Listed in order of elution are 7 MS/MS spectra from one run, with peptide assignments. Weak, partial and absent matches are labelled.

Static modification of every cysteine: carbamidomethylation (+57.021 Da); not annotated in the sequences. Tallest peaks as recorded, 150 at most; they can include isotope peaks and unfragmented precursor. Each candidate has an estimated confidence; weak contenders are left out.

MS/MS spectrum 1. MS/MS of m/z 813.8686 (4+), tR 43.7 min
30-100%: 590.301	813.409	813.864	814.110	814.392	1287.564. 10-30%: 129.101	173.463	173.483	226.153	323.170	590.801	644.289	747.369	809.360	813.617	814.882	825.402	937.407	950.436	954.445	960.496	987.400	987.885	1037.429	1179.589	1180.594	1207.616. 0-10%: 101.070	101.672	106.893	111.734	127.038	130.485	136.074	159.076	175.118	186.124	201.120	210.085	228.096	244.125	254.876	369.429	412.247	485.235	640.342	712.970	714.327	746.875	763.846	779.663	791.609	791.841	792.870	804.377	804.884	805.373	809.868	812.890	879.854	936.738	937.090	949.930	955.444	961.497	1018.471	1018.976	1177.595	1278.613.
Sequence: AEDKSDEASGPEHTTSDSEVPKEESSFSLR at M+1
Certainty: 90%
Peaks accounted for: 175.118 -> y1+, 825.402 -> y7+, 954.445 -> y8+, 1179.589 -> y10+, 590.301 -> y10++, 1018.471 -> y18++, 936.738 -> y26+++, 809.360 -> precursor-NH3++++, 590.801 -> y10++ iso1, 955.444 -> y8+ iso1, 1018.976 -> y18++ iso1, 1180.594 -> y10+ iso1

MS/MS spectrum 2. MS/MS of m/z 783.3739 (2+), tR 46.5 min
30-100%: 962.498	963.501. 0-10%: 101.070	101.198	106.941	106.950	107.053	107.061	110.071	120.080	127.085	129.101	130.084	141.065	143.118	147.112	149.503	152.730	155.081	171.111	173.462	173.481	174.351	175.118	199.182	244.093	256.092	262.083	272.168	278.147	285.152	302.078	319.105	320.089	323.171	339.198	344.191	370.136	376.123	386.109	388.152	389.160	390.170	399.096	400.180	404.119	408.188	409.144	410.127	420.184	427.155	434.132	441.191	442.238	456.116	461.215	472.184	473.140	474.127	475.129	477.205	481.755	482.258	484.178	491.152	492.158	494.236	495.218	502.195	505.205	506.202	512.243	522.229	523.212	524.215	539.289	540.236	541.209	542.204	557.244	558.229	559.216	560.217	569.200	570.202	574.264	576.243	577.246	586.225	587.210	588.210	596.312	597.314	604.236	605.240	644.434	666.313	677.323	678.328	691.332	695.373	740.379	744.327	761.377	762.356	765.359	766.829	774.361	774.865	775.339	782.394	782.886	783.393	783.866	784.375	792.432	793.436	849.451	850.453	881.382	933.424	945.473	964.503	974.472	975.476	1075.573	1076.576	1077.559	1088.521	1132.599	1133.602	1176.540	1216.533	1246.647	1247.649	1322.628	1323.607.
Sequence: DGM(ox)NGLP(ox)GPVGPP(ox)GPR
Certainty: 70%
Peaks accounted for: 175.118 -> y1+, 272.168 -> y2+, 442.238 -> y4+, 539.289 -> y5+, 596.312 -> y6+, 695.373 -> y7+, 792.432 -> y8+, 849.451 -> y9+, 962.498 -> y10+, 481.755 -> y10++, 1075.573 -> y11+, 1132.599 -> y12+, 1246.647 -> y13+, 320.089 -> b3+, 434.132 -> b4+, 491.152 -> b5+, 604.236 -> b6+, 945.473 -> y10-NH3+, 256.092 -> b3-CH4SO+, 302.078 -> b3-H2O+, 370.136 -> b4-CH4SO+, 427.155 -> b5-CH4SO+, 473.140 -> b5-H2O+, 474.127 -> b5-NH3+, 540.236 -> b6-CH4SO+, 586.225 -> b6-H2O+, 587.210 -> b6-NH3+, 576.243 -> a6+, 774.361 -> precursor-H2O++, 127.085 -> GP-CO internal, 143.118 -> GL-CO internal, 155.081 -> GP internal, 171.111 -> GL internal, 262.083 -> M(ox)N internal, 285.152 -> NGL internal, 319.105 -> GM(ox)N internal, 376.123 -> GM(ox)NG internal, 475.129 -> b5-NH3+ iso1, 482.258 -> y10++ iso1, 492.158 -> b5+ iso1, 577.246 -> a6+ iso1, 588.210 -> b6-NH3+ iso1, 597.314 -> y6+ iso1, 605.240 -> b6+ iso1, 774.865 -> precursor-H2O++ iso1, 793.436 -> y8+ iso1, 850.453 -> y9+ iso1, 963.501 -> y10+ iso1, 964.503 -> y10+ iso2, 1076.576 -> y11+ iso1, 1133.602 -> y12+ iso1, 1247.649 -> y13+ iso1

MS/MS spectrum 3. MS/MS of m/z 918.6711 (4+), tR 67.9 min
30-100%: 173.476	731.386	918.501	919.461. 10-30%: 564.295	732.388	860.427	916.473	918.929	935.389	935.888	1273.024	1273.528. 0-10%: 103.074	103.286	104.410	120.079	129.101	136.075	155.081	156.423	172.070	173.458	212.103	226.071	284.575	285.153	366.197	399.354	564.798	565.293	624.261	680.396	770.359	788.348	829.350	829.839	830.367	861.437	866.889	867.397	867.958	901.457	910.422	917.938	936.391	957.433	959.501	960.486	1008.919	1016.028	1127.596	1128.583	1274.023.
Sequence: YCCEHLLEHITSNPDFQGGGGGGGPAVEPSVDSVK at M+1
Certainty: 60%
Peaks accounted for: 731.386 -> y7+, 366.197 -> y7++, 860.427 -> y8+, 959.501 -> y9+, 564.295 -> y11++, 829.350 -> b13++, 935.389 -> b15++, 1008.919 -> b16++, 129.101 -> y1-H2O+, 172.070 -> GGG internal, 212.103 -> GGP internal, 120.079 -> F immonium, 136.075 -> Y immonium, 564.798 -> y11++ iso1, 732.388 -> y7+ iso1, 861.437 -> y8+ iso1, 935.888 -> b15++ iso1, 936.391 -> b15++ iso2

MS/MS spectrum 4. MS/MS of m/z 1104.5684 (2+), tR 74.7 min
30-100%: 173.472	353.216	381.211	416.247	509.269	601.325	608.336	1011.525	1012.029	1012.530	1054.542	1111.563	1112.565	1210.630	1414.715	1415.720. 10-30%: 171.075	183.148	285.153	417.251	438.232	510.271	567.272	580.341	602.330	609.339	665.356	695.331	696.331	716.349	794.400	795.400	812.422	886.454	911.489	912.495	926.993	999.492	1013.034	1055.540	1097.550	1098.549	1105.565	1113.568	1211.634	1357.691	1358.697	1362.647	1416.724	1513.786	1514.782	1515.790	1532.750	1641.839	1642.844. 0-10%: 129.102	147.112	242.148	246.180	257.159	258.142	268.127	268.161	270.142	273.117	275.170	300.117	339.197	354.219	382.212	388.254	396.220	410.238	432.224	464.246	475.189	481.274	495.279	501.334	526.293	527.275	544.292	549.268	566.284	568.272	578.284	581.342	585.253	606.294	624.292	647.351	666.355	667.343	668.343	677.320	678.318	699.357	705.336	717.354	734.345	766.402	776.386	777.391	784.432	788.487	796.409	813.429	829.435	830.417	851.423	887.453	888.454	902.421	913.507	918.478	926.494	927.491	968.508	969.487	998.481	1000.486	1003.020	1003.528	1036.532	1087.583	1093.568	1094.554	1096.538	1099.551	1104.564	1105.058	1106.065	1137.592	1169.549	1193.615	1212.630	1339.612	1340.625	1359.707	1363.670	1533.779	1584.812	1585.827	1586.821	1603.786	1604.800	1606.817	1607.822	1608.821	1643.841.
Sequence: GEP(ox)GPIGAVGFVGPAGIDGQP(ox)GVK
Certainty: 75%
Peaks accounted for: 147.112 -> y1+, 246.180 -> y2+, 416.247 -> y4+, 601.325 -> y6+, 716.349 -> y7+, 829.435 -> y8+, 886.454 -> y9+, 1054.542 -> y11+, 1111.563 -> y12+, 1210.630 -> y13+, 1357.691 -> y14+, 1414.715 -> y15+, 1513.786 -> y16+, 1584.812 -> y17+, 1641.839 -> y18+, 926.494 -> y20++, 1011.525 -> y22++, 300.117 -> b3+, 567.272 -> b6+, 624.292 -> b7+, 695.331 -> b8+, 794.400 -> b9+, 851.423 -> b10+, 998.481 -> b11+, 1097.550 -> b12+, 129.102 -> y1-H2O+, 527.275 -> y5-NH3+, 1036.532 -> y11-H2O+, 1093.568 -> y12-H2O+, 1094.554 -> y12-NH3+, 1193.615 -> y13-NH3+, 699.357 -> y15-NH3++, 1003.020 -> y22-NH3++, 549.268 -> b6-H2O+, 677.320 -> b8-H2O+, 776.386 -> b9-H2O+, 766.402 -> a9+, 1104.564 -> precursor++, 171.075 -> P(ox)G internal, 242.148 -> IGA internal, 268.127 -> P(ox)GP internal, 268.161 -> GPI internal, 270.142 -> P(ox)GV internal, 285.153 -> GAVG internal, 339.197 -> PIGA internal, 381.211 -> P(ox)GPI internal, 438.232 -> P(ox)GPIG internal, 509.269 -> P(ox)GPIGA internal, 382.212 -> P(ox)GPI internal iso1, 417.251 -> y4+ iso1, 510.271 -> P(ox)GPIGA internal iso1, 568.272 -> b6+ iso1, 602.330 -> y6+ iso1, 678.318 -> b8-H2O+ iso1, 696.331 -> b8+ iso1, 717.354 -> y7+ iso1, 777.391 -> b9-H2O+ iso1, 795.400 -> b9+ iso1, 796.409 -> b9+ iso2, 887.453 -> y9+ iso1, 888.454 -> y9+ iso2, 926.993 -> y20++ iso1, 927.491 -> y20++ iso2, 1003.528 -> y22-NH3++ iso1, 1012.029 -> y22++ iso1, 1012.530 -> y22++ iso2, 1013.034 -> y22++ iso3, 1055.540 -> y11+ iso1, 1098.549 -> b12+ iso1, 1099.551 -> b12+ iso2, 1105.058 -> precursor++ iso1, 1105.565 -> precursor++ iso2, 1106.065 -> precursor++ iso3, 1112.565 -> y12+ iso1, 1113.568 -> y12+ iso2, 1211.634 -> y13+ iso1, 1212.630 -> y13+ iso2, 1358.697 -> y14+ iso1, 1359.707 -> y14+ iso2, 1415.720 -> y15+ iso1, 1416.724 -> y15+ iso2, 1514.782 -> y16+ iso1, 1515.790 -> y16+ iso2, 1585.827 -> y17+ iso1, 1586.821 -> y17+ iso2, 1642.844 -> y18+ iso1, 1643.841 -> y18+ iso2

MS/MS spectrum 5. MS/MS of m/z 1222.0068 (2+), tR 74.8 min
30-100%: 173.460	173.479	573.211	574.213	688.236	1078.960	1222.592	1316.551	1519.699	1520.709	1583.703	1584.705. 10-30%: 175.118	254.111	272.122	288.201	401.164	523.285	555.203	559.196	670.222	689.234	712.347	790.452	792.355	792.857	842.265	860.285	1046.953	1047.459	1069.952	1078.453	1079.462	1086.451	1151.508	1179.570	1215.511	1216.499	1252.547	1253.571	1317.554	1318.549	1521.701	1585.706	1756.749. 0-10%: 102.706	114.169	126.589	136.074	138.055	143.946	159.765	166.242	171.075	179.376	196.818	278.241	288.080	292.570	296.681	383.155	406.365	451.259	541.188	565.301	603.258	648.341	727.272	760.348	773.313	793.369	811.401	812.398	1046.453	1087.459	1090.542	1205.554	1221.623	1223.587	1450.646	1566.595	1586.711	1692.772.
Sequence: DGDP(ox)GTEGDPGLTECDVM(ox)NYIR
Certainty: 70%
Peaks accounted for: 175.118 -> y1+, 288.201 -> y2+, 451.259 -> y3+, 565.301 -> y4+, 712.347 -> y5+, 811.401 -> y6+, 1086.451 -> y8+, 1215.511 -> y9+, 1316.551 -> y10+, 1583.703 -> y13+, 792.355 -> y13++, 1078.453 -> y19++, 288.080 -> b3+, 559.196 -> b6+, 688.236 -> b7+, 860.285 -> b9+, 648.341 -> y5-CH4SO+, 1151.508 -> y9-CH4SO+, 1252.547 -> y10-CH4SO+, 1519.699 -> y13-CH4SO+, 1046.453 -> y19-CH4SO++, 1069.952 -> y19-NH3++, 541.188 -> b6-H2O+, 670.222 -> b7-H2O+, 842.265 -> b9-H2O+, 254.111 -> P(ox)GT-H2O internal, 272.122 -> P(ox)GT internal, 401.164 -> P(ox)GTE internal, 573.211 -> P(ox)GTEGD internal, 136.074 -> Y immonium, 574.213 -> P(ox)GTEGD internal iso1, 689.234 -> b7+ iso1, 792.857 -> y13++ iso1, 812.398 -> y6+ iso1, 1046.953 -> y19-CH4SO++ iso1, 1047.459 -> y19-CH4SO++ iso2, 1078.960 -> y19++ iso1, 1079.462 -> y19++ iso2, 1087.459 -> y8+ iso1, 1317.554 -> y10+ iso1, 1318.549 -> y10+ iso2, 1520.709 -> y13-CH4SO+ iso1, 1521.701 -> y13-CH4SO+ iso2, 1584.705 -> y13+ iso1, 1585.706 -> y13+ iso2, 1586.711 -> y13+ iso3

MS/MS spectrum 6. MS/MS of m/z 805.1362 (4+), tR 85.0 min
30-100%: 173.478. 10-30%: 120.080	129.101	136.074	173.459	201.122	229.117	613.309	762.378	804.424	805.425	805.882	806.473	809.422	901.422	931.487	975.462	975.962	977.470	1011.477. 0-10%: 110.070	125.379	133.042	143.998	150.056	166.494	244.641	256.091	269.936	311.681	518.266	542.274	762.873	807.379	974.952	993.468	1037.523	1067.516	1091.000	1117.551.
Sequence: YQHLAPVLDCAFYDPTHAWSGGLDNQLK at M+1
Certainty: 90%
Peaks accounted for: 931.487 -> y9+, 1117.551 -> y10+, 762.378 -> y14++, 901.422 -> y16++, 974.952 -> y17++, 542.274 -> b4+, 613.309 -> b5+, 809.422 -> b7+, 1037.523 -> b9+, 129.101 -> y1-H2O+, 110.070 -> H immonium, 120.080 -> F immonium, 133.042 -> C(cam) immonium, 136.074 -> Y immonium, 762.873 -> y14++ iso1, 975.462 -> y17++ iso1, 975.962 -> y17++ iso2

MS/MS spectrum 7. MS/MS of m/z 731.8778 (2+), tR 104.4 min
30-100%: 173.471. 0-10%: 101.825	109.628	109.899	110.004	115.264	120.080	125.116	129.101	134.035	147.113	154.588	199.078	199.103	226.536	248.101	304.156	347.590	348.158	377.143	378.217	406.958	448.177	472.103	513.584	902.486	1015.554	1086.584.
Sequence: (carb)-GFEALEEIEAAIK
Certainty: 35%
Peaks accounted for: 147.113 -> y1+, 902.486 -> y8+, 1015.554 -> y9+, 1086.584 -> y10+, 248.101 -> b2+, 377.143 -> b3+, 448.177 -> b4+, 129.101 -> y1-H2O+, 378.217 -> y7-H2O++, 120.080 -> F immonium

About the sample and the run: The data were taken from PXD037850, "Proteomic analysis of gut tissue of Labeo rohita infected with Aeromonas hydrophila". Sampled organism(s): Labeo rohita. Conditions of this sample: material: intestine tissue; treatment: vehicle (PBS injection); time: 48 hours post infection. For digestion, trypsin was used. Setup: Orbitrap Fusion, HCD.